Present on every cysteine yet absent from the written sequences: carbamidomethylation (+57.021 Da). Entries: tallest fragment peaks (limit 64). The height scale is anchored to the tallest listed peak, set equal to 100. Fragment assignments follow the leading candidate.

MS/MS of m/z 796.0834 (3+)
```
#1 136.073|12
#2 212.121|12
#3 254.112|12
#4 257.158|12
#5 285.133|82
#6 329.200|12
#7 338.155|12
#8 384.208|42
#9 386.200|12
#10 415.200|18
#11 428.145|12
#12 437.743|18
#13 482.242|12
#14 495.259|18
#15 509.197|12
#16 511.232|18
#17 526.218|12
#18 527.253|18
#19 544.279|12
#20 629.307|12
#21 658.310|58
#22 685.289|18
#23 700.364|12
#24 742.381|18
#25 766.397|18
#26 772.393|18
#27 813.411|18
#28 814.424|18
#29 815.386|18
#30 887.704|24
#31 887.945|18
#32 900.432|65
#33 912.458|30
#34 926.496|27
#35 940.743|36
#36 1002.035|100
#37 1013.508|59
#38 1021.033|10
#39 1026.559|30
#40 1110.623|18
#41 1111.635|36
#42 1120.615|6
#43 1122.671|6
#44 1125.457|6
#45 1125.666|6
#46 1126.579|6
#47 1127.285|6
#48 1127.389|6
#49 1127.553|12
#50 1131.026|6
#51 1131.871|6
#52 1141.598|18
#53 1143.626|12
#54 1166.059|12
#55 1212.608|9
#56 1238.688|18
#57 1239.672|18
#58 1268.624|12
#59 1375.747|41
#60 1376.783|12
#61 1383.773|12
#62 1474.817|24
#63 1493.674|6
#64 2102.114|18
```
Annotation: 136.07 immonium Y; 285.13 b2; 384.21 b3; 629.31 y5; 742.38 y6; 813.41 y7; 814.42 b15-NH3^2+; 912.46 b8; 926.50 y8; 1002.04 y18^2+; 1110.62 y10; 1238.69 y11; 1375.75 y12; 1474.82 y13; 2102.11 y19
Top candidate: FHVPAMQTVHQALLALYAYGR (very likely)
Modifications: none | Monoisotopic mass: 2385.2416 Da | Intensity explained: 37% | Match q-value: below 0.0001 | Precursor neutral mass: 2385.228 Da

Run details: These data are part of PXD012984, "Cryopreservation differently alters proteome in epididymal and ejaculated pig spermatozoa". Taxon: Sus scrofa domesticus. Proteolysis: trypsin. Data were collected on TripleTOF 5600.